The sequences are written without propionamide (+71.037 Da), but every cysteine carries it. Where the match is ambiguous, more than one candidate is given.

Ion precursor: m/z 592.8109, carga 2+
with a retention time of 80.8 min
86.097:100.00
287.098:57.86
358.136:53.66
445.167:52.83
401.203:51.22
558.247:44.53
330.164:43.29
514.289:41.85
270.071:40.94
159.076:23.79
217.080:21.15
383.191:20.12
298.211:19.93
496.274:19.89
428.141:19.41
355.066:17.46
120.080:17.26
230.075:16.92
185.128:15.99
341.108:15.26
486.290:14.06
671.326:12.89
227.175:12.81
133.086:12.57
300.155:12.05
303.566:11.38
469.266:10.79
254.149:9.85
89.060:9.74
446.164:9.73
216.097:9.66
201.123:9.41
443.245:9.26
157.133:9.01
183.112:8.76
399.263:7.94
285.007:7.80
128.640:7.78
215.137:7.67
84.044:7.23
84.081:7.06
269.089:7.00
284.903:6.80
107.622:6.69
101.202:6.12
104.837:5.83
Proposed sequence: TDLALILSAGD[Dehydrated]N
Confidence: very likely
Modifications: dehydration on D11; Formula: C51H85N13O19; Monoisotopic mass: 1183.6085 Da; Mass error: -1.0 ppm; Bond coverage: 9 of 11; Protein: Calbindin (CALB1, P04467); Taxon: Bos taurus
Fragment ions: y2 +D[Dehydrated]N at 230.075 | y3 +G at 287.098 | y4 +A at 358.136 | y5 +S at 445.167 | y6 +L at 558.247 | y7 +I at 671.326 | b2 +TD at 217.080 | b3 +L at 330.164 | b4 +A at 401.203 | b5 +L at 514.289 | y3-18 at 269.089 | y3-17 at 270.071 | y4-17 at 341.108 | y5-17 at 428.141 | b4-18 at 383.191 | b5-18 at 496.274 | a5 at 486.290 | int(LA-28) at 157.133 | int(SA) at 159.076 | int(LS-18) at 183.112 | int(LA) at 185.128 | int(LS) at 201.123 | int(SAG) at 216.097 | int(LI) at 227.175 | int(LAL) at 298.211 | int(DLA) at 300.155 | imm. L/I at 86.097

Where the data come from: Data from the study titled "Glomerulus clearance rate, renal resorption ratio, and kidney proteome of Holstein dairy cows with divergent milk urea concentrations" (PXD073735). Organism(s): Bos taurus. Sample conditions: strain: German Holstein; material: kidney cortex and medulla; medium: total mixed ration, 15% crude protein. Digestion of the proteins employed trypsin. Instrument | Q Exactive HF.